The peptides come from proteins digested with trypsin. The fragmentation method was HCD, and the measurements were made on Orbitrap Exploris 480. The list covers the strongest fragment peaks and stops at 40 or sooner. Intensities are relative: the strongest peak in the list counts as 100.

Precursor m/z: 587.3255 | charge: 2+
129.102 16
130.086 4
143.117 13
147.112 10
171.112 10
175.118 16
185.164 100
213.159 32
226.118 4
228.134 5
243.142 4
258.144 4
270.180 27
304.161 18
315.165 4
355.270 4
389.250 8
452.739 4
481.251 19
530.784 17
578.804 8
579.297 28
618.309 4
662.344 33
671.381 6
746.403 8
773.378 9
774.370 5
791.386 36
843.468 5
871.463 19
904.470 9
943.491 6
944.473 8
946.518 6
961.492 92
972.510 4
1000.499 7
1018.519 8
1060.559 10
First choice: LVGLEGSENKK
Estimated confidence: 0.99
Calculated mass: 1172.6401 Da
Backbone bonds with an ion: 7 of 10
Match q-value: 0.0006
Residues the ladder does not order: G6-E8, N9-K10
Assignments: a2 at 185.164 | y9 at 961.492 | y7 at 791.386 | y6 at 662.344 | b2 at 213.159 | b3 at 270.180 | y9(2+) at 481.251 | y10(2+) at 530.784 | y1-H2O at 129.102 | GL-CO internal at 143.117 | y10 at 1060.559 | y1 at 147.112 | GL internal at 171.112 | y7-H2O at 773.378 | y8 at 904.470 | y3 at 389.250 | y9-NH3 at 944.473 | y8(2+) at 452.739 | y1-NH3 at 130.086